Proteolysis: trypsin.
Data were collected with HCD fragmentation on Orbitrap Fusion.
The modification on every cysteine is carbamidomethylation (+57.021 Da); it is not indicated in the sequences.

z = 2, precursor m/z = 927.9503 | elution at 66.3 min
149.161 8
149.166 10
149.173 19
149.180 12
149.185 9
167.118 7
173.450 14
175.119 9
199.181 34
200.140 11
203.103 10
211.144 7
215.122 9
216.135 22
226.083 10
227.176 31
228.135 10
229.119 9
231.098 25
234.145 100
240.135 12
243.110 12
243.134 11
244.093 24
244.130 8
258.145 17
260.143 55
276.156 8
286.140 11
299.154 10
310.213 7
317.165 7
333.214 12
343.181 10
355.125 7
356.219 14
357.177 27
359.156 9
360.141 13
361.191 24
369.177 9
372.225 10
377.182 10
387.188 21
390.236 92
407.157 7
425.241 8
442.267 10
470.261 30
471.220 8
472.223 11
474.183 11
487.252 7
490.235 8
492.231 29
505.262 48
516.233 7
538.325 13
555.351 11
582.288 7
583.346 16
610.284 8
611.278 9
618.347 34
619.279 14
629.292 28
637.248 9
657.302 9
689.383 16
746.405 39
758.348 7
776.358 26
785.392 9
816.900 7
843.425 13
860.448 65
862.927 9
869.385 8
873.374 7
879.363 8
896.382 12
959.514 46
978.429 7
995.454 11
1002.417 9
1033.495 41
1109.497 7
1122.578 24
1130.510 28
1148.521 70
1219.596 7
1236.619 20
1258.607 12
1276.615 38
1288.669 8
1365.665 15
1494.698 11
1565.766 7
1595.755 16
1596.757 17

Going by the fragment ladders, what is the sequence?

Taking the precursor at m/z 927.9503 with its charge of 2+, we get a neutral mass of 1853.886 Da.

Beginning at water plus a proton (19.018), read the y ions from the C-terminus:
y2 234.145: +215.127 = possibly K + S
y3 333.214: +99.069 = V
y4 390.236: +57.022 = G
y5 505.262: +115.026 = D
y6 618.347: +113.085 = L/I
y7 689.383: +71.036 = A
y8 746.405: +57.022 = G
y9 860.448: +114.043 = N
y10 959.514: +99.066 = V
y11 1122.578: +163.064 = Y
y12 1236.619: +114.041 = N
y13 1365.665: +129.046 = E
y14 1494.698: +129.033 = E
y15 1595.755: +101.057 = T
Intact peptide (MH+) less the final y ion: 259.14 = possibly K + M

b ions in order from the N-terminus, measured from a proton (1.007):
b2 260.143: +259.136 = possibly K + M
b3 361.191: +101.048 = T
b4 490.235: +129.044 = E
b5 619.279: +129.044 = E
b7 896.382: +277.103 = possibly N + Y
b8 995.454: +99.072 = V
b9 1109.497: +114.043 = N

Combined: [gap 259.136]TEENYVNGALDGV[gap 215.127]. These steps give only the mass of each gap. L is written for L/I.

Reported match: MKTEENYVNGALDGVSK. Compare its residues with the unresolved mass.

MK accounts for the 259.136 gap (calc. 259.135).
SK accounts for the 215.127 gap (calc. 215.127).
Calculated mass 1853.883 Da; observed 1853.886 Da.

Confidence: 99%
Identified fragments: int TE-28 at 203.103; y2-18 at 216.135; int EN-18 at 226.083; int LD at 229.119; int TE at 231.098; y2 at 234.145; int NGA at 243.110; int EN at 244.093; int GVS at 244.130; b2 at 260.143; int LDG at 286.140; y3 at 333.214; b3-18 at 343.181; int GALD at 357.177; int DGVS at 359.156; int TEE at 360.141; b3 at 361.191; y4-18 at 372.225; int NYV at 377.182; y4 at 390.236; int ENY at 407.157; b4-18 at 472.223; int TEEN at 474.183; y5-18 at 487.252; b4 at 490.235; y5 at 505.262; y6 at 618.347; b5 at 619.279; y7 at 689.383; y8 at 746.405; y9-17 at 843.425; y9 at 860.448; b7-17 at 879.363; b7 at 896.382; y10 at 959.514; b8-17 at 978.429; b8 at 995.454; b9 at 1109.497; y11 at 1122.578; y12-17 at 1219.596; y12 at 1236.619; y13 at 1365.665; y14 at 1494.698; y15 at 1595.755; y15 M+1 at 1596.757